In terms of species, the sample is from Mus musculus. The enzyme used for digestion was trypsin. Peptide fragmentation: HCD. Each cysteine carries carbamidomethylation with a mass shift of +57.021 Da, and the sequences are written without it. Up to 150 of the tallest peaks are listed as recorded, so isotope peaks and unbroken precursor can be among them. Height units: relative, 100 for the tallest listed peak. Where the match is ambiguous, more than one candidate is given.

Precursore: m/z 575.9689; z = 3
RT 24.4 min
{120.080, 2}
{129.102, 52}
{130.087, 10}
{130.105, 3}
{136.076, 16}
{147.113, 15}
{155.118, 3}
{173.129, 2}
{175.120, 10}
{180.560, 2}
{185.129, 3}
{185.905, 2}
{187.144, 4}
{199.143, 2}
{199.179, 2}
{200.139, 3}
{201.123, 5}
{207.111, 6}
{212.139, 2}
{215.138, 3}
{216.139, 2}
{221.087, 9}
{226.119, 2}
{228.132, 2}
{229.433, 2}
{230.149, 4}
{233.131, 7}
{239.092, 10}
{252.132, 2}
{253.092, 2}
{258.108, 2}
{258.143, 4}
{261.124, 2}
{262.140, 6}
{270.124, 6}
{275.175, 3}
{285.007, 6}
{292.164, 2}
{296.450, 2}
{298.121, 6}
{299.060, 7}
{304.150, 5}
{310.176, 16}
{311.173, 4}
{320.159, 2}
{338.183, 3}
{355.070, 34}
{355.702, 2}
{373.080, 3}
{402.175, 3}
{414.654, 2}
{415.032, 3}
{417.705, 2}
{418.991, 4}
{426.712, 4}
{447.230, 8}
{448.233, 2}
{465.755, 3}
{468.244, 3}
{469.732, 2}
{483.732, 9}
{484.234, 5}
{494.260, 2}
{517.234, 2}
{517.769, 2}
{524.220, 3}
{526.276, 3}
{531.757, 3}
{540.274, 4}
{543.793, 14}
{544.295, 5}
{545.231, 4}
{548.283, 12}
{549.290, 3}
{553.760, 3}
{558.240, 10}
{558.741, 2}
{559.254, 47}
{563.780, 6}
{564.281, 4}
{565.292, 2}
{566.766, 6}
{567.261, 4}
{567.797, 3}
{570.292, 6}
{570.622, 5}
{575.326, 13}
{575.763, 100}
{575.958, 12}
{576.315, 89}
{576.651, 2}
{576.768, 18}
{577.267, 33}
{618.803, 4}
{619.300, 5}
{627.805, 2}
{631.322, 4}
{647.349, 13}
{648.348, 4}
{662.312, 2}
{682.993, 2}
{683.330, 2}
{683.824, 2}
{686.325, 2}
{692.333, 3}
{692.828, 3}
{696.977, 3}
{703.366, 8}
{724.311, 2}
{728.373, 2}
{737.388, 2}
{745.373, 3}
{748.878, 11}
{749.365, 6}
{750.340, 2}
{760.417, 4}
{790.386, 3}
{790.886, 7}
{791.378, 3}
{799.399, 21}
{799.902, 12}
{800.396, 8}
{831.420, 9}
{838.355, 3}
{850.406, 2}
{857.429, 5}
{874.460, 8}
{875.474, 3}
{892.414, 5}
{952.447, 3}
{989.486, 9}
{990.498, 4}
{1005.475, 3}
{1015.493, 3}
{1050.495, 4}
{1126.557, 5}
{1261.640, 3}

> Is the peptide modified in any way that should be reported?
None to report.

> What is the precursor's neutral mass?
1724.885 Da, which is the difference m/z − 1.00728 multiplied by 3.

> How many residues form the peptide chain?
14 residues.

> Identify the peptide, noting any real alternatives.
KTLEQHDNIVTHYK
Reliability: very strong, 99%

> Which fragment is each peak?
129.102 -> y1-H2O | 130.087 -> y1-NH3 | 130.105 -> y1-H2O M+1 | 136.076 -> Imm-Y | 147.113 -> y1 | 212.139 -> b2-H2O | 228.132 -> b4-NH3++ | 230.149 -> b2 | 292.164 -> y2-H2O | 310.176 -> y2 | 338.183 -> internal VTH | 402.175 -> internal THY | 417.705 -> b7-H2O++ | 426.712 -> b7++ | 447.230 -> y3 | 448.233 -> y3 M+1 | 483.732 -> b8++ | 484.234 -> b8++ M+1 | 531.757 -> b9-NH3++ | 540.274 -> b9++ | 548.283 -> y4 | 549.290 -> y4 M+1 | 563.780 -> y9++ | 564.281 -> y9++ M+1 | 570.292 -> precursor-NH3+++ | 570.622 -> precursor-NH3+++ M+1 | 618.803 -> y10-H2O++ | 619.300 -> y10-NH3++ | 627.805 -> y10++ | 631.322 -> b11-H2O++ | 647.349 -> y5 | 648.348 -> y5 M+1 | 692.333 -> y11++ | 737.388 -> b6 | 748.878 -> y12++ | 760.417 -> y6 | 790.386 -> b13++ | 790.886 -> y13-NH3++ | 799.399 -> y13++ | 799.902 -> y13++ M+1 | 874.460 -> y7 | 989.486 -> y8 | 990.498 -> y8 M+1 | 1126.557 -> y9 | 1261.640 -> b11-H2O

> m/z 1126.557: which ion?
The peak at m/z 1126.557 comes from y9, that is, the last 9 residues (HDNIVTHYK), charge 1+.

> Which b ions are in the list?
b2, b6, b7, b8, b9 and b13.

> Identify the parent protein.
General vesicular transport factor p115 (Uso1, Q9Z1Z0), residues 643 to 656.

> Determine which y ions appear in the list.
y1, y2, y3, y4, y5, y6, y7, y8, y9, y10, y11, y12 and y13.